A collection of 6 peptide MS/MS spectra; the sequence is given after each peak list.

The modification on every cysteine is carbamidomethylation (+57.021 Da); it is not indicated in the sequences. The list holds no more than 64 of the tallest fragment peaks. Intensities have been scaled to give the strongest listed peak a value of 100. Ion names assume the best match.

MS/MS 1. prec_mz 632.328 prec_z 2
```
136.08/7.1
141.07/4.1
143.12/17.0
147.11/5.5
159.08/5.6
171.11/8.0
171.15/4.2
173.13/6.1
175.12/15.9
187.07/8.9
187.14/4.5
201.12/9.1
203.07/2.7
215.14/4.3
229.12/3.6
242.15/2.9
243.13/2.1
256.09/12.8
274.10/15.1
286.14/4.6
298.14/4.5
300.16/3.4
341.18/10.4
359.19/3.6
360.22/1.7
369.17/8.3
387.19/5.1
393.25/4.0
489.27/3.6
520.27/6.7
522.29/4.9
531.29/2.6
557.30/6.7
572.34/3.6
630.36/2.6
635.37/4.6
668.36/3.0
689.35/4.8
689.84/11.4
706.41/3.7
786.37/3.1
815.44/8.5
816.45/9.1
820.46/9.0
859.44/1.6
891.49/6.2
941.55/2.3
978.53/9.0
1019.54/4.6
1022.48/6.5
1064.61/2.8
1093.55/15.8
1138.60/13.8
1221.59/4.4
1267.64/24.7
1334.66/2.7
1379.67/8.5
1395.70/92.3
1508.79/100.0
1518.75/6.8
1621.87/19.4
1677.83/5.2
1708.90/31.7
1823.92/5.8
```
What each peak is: 147.11 = y1 +K, 393.25 = y3 +FV, 522.29 = y4 +E, 635.37 = y5 +I, 706.41 = y6 +A, 820.46 = y7 +N, 891.49 = y8 +A, 978.53 = y9 +S, 1093.55 = y10 +D, 171.11 = b2 +GL, 286.14 = b3 +D, 143.12 = a2
Hits:
1. GLDSANAIEFVK (prob. 90%)
Taxon: Sordaria macrospora

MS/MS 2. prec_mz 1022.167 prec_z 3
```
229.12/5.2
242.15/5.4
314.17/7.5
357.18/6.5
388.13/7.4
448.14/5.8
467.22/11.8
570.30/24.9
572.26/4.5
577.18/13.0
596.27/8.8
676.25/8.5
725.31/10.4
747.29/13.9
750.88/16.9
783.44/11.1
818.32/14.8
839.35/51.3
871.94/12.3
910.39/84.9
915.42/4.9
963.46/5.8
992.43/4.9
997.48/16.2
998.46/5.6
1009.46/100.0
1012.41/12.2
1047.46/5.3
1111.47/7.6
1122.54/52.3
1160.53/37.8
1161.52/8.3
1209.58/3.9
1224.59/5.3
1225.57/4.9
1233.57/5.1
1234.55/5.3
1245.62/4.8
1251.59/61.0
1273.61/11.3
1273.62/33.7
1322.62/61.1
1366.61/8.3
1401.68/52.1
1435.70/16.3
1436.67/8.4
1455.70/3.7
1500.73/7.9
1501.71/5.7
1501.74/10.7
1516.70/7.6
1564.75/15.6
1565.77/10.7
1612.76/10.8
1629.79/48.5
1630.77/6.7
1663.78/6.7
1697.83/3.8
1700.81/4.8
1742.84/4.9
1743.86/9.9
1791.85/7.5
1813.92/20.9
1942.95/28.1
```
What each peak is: 467.22 = y3 +YER, 596.27 = y4 +E, 725.31 = y5 +E, 839.35 = y6 +N, 910.39 = y7 +A, 1009.46 = y8 +V, 1122.54 = y9 +I, 1251.59 = y10 +E, 1322.62 = y11 +A, 1435.70 = y12 +L, 1564.75 = y13 +E, 570.30 = b5, 997.48 = b9, 1160.53 = b10 +Y, 1273.62 = b11 +I, 1401.68 = b12 +Q, 1500.73 = b13 +V, 750.88 = b13++, 1629.79 = b14 +E, 871.94 = b15++ +L, 1813.92 = b16 +A, 1942.95 = b17 +E, 992.43 = y8-NH3, 1233.57 = y10-H2O, 1234.55 = y10-NH3, 572.26 = b10-NH3++, 1612.76 = b14-NH3, 963.46 = b17-NH3++, 1436.67 = b25-H2O++, 1245.62 = a11, 229.12 = internal VE, 242.15 = internal IQ, 314.17 = internal ELA, 357.18 = internal QVE, 1501.74 = b13 M+1
Hits:
1. LRGQDPNSEYIQVELAEIVANEEYER (prob. 99%)
Taxon: Sordaria macrospora

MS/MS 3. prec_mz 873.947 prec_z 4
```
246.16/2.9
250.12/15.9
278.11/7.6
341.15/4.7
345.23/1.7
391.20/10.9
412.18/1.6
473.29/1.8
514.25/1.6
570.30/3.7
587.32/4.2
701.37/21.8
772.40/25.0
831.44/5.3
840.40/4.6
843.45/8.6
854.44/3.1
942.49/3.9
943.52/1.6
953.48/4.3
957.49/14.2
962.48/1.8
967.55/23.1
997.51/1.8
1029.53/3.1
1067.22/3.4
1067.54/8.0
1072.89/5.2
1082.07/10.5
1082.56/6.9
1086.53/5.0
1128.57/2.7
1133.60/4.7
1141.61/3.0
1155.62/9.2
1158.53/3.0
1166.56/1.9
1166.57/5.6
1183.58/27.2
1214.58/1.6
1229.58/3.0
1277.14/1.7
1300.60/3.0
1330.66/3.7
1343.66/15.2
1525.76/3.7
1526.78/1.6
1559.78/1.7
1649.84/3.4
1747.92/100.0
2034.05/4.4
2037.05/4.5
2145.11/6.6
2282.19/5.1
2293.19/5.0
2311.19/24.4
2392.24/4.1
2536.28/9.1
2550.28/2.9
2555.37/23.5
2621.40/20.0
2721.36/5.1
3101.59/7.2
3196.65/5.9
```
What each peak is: 246.16 = y2 +AR, 345.23 = y3 +V, 473.29 = y4 +Q, 587.32 = y5 +N, 701.37 = y6 +N, 772.40 = y7 +A, 843.45 = y8 +A, 957.49 = y9 +N, 1086.53 = y10 +E, 1183.58 = y11 +P, 1330.66 = y12 +F, 1559.78 = y14 +TQ, 962.48 = y17++ +VQH, 2037.05 = y18 +L, 278.11 = b2 +NY, 391.20 = b3 +L, 942.49 = b8, 1029.53 = b9 +S, 1343.66 = b12 +QAD, 1082.07 = b19++, 2536.28 = b22 +FPE, 2721.36 = b24 +NA, 570.30 = y5-NH3, 1166.56 = y11-NH3, 840.40 = y15-NH3++, 953.48 = y17-H2O++, 2145.11 = b19-H2O, 2293.19 = b20-NH3, 250.12 = a2, 341.15 = internal PEN, 412.18 = internal PENA
Hits:
1. NYLLTSHISQADLLVQHTQFPENAANNQVAR (prob. 99%)
Taxon: Sordaria macrospora

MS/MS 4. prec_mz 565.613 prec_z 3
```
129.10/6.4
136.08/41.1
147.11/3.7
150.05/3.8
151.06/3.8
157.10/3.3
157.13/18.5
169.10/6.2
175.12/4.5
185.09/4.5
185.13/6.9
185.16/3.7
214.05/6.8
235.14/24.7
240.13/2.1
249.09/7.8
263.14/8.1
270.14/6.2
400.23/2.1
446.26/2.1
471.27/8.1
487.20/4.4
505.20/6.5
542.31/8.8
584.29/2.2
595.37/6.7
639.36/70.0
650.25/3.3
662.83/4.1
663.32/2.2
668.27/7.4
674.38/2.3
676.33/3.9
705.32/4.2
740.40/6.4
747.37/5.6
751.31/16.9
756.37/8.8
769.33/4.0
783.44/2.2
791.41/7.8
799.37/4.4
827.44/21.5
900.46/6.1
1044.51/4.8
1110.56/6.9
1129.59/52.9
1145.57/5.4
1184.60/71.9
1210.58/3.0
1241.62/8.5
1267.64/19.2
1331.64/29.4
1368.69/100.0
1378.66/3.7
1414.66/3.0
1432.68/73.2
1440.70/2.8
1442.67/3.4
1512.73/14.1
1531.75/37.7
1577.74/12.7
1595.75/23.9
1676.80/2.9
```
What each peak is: 147.11 = y1 +K, 1331.64 = y11, 1432.68 = y12 +T, 1595.75 = y13 +Y, 263.14 = b2 +VY, 791.41 = b7, 129.10 = y1-H2O, 1414.66 = y12-H2O, 1577.74 = y13-H2O, 235.14 = a2, 400.23 = internal TAAR, 136.08 = imm. Y
Hits:
1. VYTAARELCEHFAK (prob. 85%)
2. something else (prob. 15%)
Taxon: Sordaria macrospora

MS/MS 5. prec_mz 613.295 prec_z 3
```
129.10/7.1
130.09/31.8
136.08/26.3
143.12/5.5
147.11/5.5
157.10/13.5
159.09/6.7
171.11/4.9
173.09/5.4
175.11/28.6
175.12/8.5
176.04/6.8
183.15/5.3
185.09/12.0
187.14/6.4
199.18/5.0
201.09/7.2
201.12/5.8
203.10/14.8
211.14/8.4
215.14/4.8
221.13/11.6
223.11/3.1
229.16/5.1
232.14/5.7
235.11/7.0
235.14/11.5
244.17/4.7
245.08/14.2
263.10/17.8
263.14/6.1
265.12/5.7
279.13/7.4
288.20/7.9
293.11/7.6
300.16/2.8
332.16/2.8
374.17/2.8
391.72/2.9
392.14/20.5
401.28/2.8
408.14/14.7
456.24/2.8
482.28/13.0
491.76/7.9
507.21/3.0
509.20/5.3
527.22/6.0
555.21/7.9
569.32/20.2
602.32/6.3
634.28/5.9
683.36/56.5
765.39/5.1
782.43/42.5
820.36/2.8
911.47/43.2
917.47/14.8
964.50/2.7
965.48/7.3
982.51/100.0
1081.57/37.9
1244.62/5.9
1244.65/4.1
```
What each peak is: 175.12 = y1 +R, 288.20 = y2 +L, 482.28 = y4 +GH, 569.32 = y5 +S, 683.36 = y6 +N, 782.43 = y7 +V, 391.72 = y7++, 911.47 = y8 +E, 456.24 = y8++, 982.51 = y9 +A, 491.76 = y9++, 1081.57 = y10 +V, 1244.65 = y11 +Y, 203.10 = b2 +TT, 765.39 = y7-NH3, 964.50 = y9-H2O, 965.48 = y9-NH3, 185.09 = b2-H2O, 332.16 = b3-H2O, 175.11 = a2, 143.12 = internal VA-CO, 171.11 = internal VA, 173.09 = internal AE-CO, 201.09 = internal AE, 235.11 = internal FD-CO, 235.14 = internal YV-CO, 245.08 = internal DE, 263.10 = internal FD, 263.14 = internal YV, 265.12 = internal EY-CO, 293.11 = internal EY, 300.16 = internal VAE, 408.14 = internal DEY, 507.21 = internal DEYV, 555.21 = internal FDEY, 136.08 = imm. Y
Hits:
1. TTFDEYVAEVNSGHLR (prob. 99%)
Taxon: Sordaria macrospora

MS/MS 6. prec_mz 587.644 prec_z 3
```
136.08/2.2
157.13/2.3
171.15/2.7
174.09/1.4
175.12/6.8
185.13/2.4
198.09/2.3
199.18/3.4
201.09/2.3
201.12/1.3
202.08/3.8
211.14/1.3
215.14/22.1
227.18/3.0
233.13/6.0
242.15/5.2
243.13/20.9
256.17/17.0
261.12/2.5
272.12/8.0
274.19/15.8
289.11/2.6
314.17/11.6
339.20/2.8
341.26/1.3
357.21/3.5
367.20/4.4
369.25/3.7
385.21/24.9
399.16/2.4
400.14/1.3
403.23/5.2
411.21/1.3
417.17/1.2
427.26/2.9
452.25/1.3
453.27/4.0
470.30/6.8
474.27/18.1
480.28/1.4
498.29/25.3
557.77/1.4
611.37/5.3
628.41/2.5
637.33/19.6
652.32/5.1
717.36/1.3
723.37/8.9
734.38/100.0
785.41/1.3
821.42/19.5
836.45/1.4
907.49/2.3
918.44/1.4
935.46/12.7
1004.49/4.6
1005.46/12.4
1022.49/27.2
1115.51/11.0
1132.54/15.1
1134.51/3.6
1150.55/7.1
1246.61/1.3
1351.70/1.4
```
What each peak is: 175.12 = y1 +R, 274.19 = y2 +V, 403.23 = y3 +E, 474.27 = y4 +A, 637.33 = y5 +Y, 734.38 = y6 +P, 821.42 = y7 +S, 411.21 = y7++, 935.46 = y8 +N, 1022.49 = y9 +S, 1150.55 = y10 +Q, 243.13 = b2 +IE, 314.17 = b3 +A, 385.21 = b4 +A, 498.29 = b5 +L, 611.37 = b6 +I, 717.36 = y6-NH3, 918.44 = y8-NH3, 1004.49 = y9-H2O, 1005.46 = y9-NH3, 1132.54 = y10-H2O, 1246.61 = y11-NH3, 367.20 = b4-H2O, 480.28 = b5-H2O, 215.14 = a2, 357.21 = a4, 470.30 = a5, 157.13 = internal AL-CO, 174.09 = internal SN-CO, 185.13 = internal AL, 199.18 = internal LI-CO, 201.09 = internal EA, 202.08 = internal SN, 227.18 = internal LI, 233.13 = internal PY-CO, 242.15 = internal IQ, 256.17 = internal AAL, 261.12 = internal PY, 272.12 = internal EAA, 289.11 = internal SNS, 369.25 = internal AALI, 417.17 = internal QSNS, 136.08 = imm. Y
Hits:
1. IEAALIQSNSPYAEVR (prob. 99%)
Taxon: Sordaria macrospora

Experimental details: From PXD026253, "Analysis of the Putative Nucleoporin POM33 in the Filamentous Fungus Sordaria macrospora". Sample from Sordaria macrospora. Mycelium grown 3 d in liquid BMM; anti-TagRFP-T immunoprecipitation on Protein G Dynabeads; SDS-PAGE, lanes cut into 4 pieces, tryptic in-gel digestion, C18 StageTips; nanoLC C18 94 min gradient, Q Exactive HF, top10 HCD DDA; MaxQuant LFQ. Protein digestion was performed with trypsin. Which instrument? Q Exactive HF. Processing: isotope clusters collapsed and converted to charge 1; other peaks left as measured.